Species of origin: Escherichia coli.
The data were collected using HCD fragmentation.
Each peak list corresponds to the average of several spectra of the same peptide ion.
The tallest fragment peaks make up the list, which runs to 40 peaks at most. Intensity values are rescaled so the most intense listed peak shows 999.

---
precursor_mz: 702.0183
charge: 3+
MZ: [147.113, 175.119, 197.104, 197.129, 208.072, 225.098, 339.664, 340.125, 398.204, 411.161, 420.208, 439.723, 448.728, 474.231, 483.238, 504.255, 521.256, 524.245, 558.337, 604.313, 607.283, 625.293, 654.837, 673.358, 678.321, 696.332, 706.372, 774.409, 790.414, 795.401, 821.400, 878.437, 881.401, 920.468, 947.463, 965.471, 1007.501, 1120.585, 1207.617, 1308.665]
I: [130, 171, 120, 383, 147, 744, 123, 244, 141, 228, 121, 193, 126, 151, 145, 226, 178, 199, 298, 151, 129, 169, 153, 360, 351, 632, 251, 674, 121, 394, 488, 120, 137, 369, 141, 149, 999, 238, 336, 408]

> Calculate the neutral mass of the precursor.
In daltons, 2103.033, from (m/z − 1.00728) × 3.

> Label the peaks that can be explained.
y1 = 147.113 | y4 = 420.208 | y5 = 521.256 | b2 = 225.098 | b3 = 340.125 | b4 = 411.161 | b5 = 524.245 | b6 = 625.293 | b7 = 696.332 | b8 = 795.401 | b8^2+ = 398.204 | b9^2+ = 448.728 | b6-H2O = 607.283 | b7-H2O = 678.321 | b7-H2O^2+ = 339.664 | b9-H2O = 878.437 | b9-H2O^2+ = 439.723 | b10-H2O = 965.471 | b10-H2O^2+ = 483.238 | a2 = 197.104

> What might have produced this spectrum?
1) SHDALTAVTSLSVDK[+58.0055]TSGEK (very strong, 99%)

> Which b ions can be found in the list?
b2, b3, b4, b5, b6, b7, b8 and b9.

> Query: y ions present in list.
y1, y4 and y5.

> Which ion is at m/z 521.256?
The annotation at m/z 521.256 is y5, which stands for the last 5 residues (TSGEK), charge 1+.

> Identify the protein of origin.
Large ribosomal subunit protein bL32 (rpmF, P0A7N4), residues 18 to 37.